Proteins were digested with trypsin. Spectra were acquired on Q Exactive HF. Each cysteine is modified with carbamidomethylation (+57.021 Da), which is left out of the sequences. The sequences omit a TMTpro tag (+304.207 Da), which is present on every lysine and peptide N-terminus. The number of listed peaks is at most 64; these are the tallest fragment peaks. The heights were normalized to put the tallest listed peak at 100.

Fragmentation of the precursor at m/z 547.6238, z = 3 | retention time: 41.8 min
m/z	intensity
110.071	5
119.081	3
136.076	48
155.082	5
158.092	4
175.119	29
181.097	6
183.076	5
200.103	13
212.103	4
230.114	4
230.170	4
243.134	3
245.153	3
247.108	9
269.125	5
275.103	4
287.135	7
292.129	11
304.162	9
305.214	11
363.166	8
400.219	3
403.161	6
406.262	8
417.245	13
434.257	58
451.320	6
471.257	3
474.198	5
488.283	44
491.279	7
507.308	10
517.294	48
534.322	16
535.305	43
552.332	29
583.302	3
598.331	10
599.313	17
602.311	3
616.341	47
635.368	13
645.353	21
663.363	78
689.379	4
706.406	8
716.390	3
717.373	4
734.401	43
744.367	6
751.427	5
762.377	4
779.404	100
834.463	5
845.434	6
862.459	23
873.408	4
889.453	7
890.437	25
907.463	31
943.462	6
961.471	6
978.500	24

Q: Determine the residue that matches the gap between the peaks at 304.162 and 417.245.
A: Taking the difference yields 113.083, in agreement with leucine or isoleucine (L/I), residue mass 113.084.

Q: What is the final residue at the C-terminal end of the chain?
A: Arginine, written R.

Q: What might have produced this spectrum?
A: {"ETQAQYQALER": "very high"}

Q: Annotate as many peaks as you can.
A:
mz,ion
779.404,y6
663.363,b3
434.257,b1
136.076,imm(Y)
517.294,b2-H2O
616.341,y5
488.283,y4
535.305,b2
734.401,b4
907.463,y7
175.119,y1
890.437,y7-NH3
978.500,y8
862.459,b5
645.353,b3-H2O
599.313,y5-NH3
635.368,a3
417.245,y3
200.103,int. QA
292.129,int. QY
305.214,whole tag
598.331,y5-H2O
507.308,a2
304.162,y2
406.262,a1
363.166,int. AQY
706.406,a4
287.135,y2-NH3
889.453,y7-H2O
961.471,y8-NH3
845.434,b5-NH3
834.463,a5
212.103,int. TQ-H2O
717.373,b4-NH3
230.114,int. TQ
762.377,y6-NH3
158.092,y1-NH3
716.390,b4-H2O
471.257,y4-NH3
400.219,y3-NH3
243.134,int. LE

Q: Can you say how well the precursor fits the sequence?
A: The calculated m/z comes out at 547.6236, for an error of +0.3 ppm.